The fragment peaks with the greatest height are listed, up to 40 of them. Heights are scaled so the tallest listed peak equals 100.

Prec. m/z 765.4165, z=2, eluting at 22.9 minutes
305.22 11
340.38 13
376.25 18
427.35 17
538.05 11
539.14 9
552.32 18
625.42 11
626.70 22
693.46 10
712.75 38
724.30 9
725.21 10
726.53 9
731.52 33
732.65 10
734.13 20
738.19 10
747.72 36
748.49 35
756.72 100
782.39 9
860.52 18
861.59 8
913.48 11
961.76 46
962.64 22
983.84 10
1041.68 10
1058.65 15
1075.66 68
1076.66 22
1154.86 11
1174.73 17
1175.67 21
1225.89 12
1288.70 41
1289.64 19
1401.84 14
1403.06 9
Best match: KINVNTENQIASAK
Reliability: 99%
Matched intensity: 65% | Protein: Fructose-bisphosphate aldolase (fba, P67477) | Location: 229-242 | Organism: Staphylococcus aureus | Neutral mass: 1528.818 Da | Peptide ends: one end was not made by the enzyme | Order taken from the database: S12-K14
Annotated peaks: 305.22 is y3, 376.25 is y4, 427.35 is a4, 552.32 is b5-NH3, 731.52 is y7, 732.65 is y7 iso1, 756.72 is precursor-H2O++, 860.52 is y8, 861.59 is y8 iso1, 913.48 is b8, 961.76 is y9, 962.64 is y9 iso1, 1041.68 is b9, 1058.65 is y10-NH3, 1075.66 is y10, 1076.66 is y10 iso1, 1154.86 is b10, 1174.73 is y11, 1225.89 is b11, 1288.70 is y12, 1289.64 is y12 iso1, 1401.84 is y13

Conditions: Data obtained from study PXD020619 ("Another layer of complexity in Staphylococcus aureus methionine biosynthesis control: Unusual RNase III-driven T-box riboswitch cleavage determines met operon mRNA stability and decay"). The sample derives from Staphylococcus aureus subsp. aureus str. Newman. The protease used was trypsin. For these spectra the fragmentation method was CID. Expect fragment mass errors of up to 0.5 m/z.